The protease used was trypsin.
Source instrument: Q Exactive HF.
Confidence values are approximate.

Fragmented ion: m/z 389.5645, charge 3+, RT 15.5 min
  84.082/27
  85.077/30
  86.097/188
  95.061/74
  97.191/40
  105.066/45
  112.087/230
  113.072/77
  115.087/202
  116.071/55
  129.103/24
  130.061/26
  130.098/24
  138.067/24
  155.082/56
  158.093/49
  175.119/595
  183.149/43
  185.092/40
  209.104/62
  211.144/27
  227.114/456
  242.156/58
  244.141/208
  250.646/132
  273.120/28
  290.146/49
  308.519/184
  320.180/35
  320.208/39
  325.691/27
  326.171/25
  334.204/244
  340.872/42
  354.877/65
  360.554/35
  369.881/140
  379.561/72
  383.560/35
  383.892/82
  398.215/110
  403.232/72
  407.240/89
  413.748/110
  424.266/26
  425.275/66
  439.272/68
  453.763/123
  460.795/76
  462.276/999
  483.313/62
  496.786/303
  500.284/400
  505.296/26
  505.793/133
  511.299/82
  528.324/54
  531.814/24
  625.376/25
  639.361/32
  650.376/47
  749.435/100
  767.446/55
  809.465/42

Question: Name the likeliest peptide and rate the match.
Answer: SRPGIRPLDR
Probability: 0.99

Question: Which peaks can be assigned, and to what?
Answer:
86.097  immonium L/I
112.087  immonium R-NH3
155.082  int. PG
158.093  y1-NH3
175.119  y1
183.149  int. PL-CO
211.144  int. PL
227.114  b2-NH3
244.141  b2
250.646  y4++
273.120  y2-NH3
290.146  y2
308.519  y8+++
320.180  y5-NH3++
325.691  b6-NH3++
326.171  int. PLD
334.204  b6++
360.554  y9+++
383.560  p-H2O+++
383.892  p-NH3+++
398.215  b4
403.232  y3
413.748  y7++
424.266  int. RPGI
439.272  b8++
453.763  y8-NH3++
462.276  y8++
496.786  b9++
500.284  y4
511.299  b5
531.814  y9-NH3++
639.361  y5-NH3
650.376  b6-NH3
809.465  y7-NH3